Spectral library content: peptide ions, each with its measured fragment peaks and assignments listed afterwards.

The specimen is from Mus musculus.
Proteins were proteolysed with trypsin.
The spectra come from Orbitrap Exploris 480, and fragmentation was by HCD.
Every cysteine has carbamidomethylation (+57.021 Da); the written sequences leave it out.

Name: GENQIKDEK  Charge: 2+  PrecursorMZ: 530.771
110.071 28
129.102 57 y1-H2O+
130.086 25 y1-NH3+
132.076 12
141.066 30
147.113 57 y1+
159.076 63 a2+
169.097 12
175.119 12
187.072 56 b2+
187.106 23
200.139 28
215.102 20
228.134 16
240.135 13
243.109 26 internal NQ
258.145 84 y2-H2O+
276.156 97 y2+
298.097 15
301.114 16 b3+
318.141 18
359.686 11
361.246 9
391.182 40 y3+
416.707 15
420.218 10
429.164 23
429.226 9 y7-NH3++
437.735 59 y7++
478.239 15
479.234 10
482.236 30
497.236 8
501.268 10 y4-H2O+
502.261 13 y8++
513.250 21
514.260 12 a5+
519.277 44 y4+
521.759 26 p-H2O++
522.258 40 p-NH3++
542.257 9 b5+
581.305 27
599.313 19
614.347 9 y5-H2O+
619.330 10
632.361 44 y5+
691.351 14
691.675 11
718.362 24
728.361 9
733.373 15
743.396 15 y6-NH3+
760.426 19 y6+
763.408 23
767.368 9 b7-H2O+
768.355 12 b7-NH3+
785.380 83 b7+
832.408 28
848.399 56
857.431 19 y7-NH3+
874.464 51 y7+
914.422 17 b8+
945.414 10
963.427 100
ID confidence: 0.99

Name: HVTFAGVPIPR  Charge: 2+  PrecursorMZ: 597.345
110.071 34 imm. H
120.081 7 imm. F
129.102 4
136.076 14
138.066 3
147.113 2
164.118 4
175.119 4 y1+
199.108 2
201.123 3 internal VT
209.140 52 a2+
211.145 2 internal PI
231.097 2
237.135 50 b2+
244.166 4
255.145 5 y2-NH3+
272.173 3 y2+
276.145 5
284.677 2
285.178 3
325.187 5 internal AGVP
334.661 3
337.152 6
337.653 6
338.190 4
346.157 3
390.210 4
393.693 2
394.195 6
402.700 2
403.699 2
482.312 9 y4+
493.203 4
501.763 2
553.270 9
556.286 3 b5+
568.346 7
569.350 8
588.338 10 p-H2O++
638.396 10 y6+
650.312 2
668.318 3
682.317 6
709.437 10 y7+
712.377 4 b7+
722.382 8
768.424 3
769.430 5
804.394 2
805.391 4
821.459 3
845.378 6
856.504 16 y8+
869.471 3
870.479 6
918.465 3
922.502 4
939.547 4 y9-H2O+
944.427 4
957.552 100 y9+
974.428 2
983.549 3
993.538 3
1056.622 19 y10+
ID confidence: 0.99

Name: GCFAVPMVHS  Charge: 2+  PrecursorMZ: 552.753
110.071 11 imm. H
120.081 88 imm. F
129.103 6
136.076 3
147.113 6
157.134 4
169.133 3
185.129 4
190.065 6 a2+
197.129 3
199.181 6
201.033 10
218.060 32 b2+
219.112 5
225.099 5 y2-H2O+
233.165 100
234.143 6
237.134 3
243.109 24 y2+
253.130 4
261.160 45
271.176 4
274.118 9
299.172 4
328.168 7 internal VPM
332.200 5
333.214 6
342.172 5
365.128 11 b3+
370.209 4
399.201 3
404.251 5
408.169 4 a4+
413.250 4
436.163 9 b4+
437.235 4
438.273 7
441.246 9
465.227 7 internal PMVH
475.289 6
484.286 3
498.270 3
512.285 8
540.316 4
546.331 15
547.325 4
570.271 50 y5+
611.357 6
626.352 4
652.401 3
659.408 4
669.338 11 y6+
680.406 3
687.944 6
701.937 4
702.441 4
716.431 8
740.376 9 y7+
757.397 3
773.453 37
844.490 96
877.457 4
887.445 12 y8+
957.567 6
ID confidence: 0.99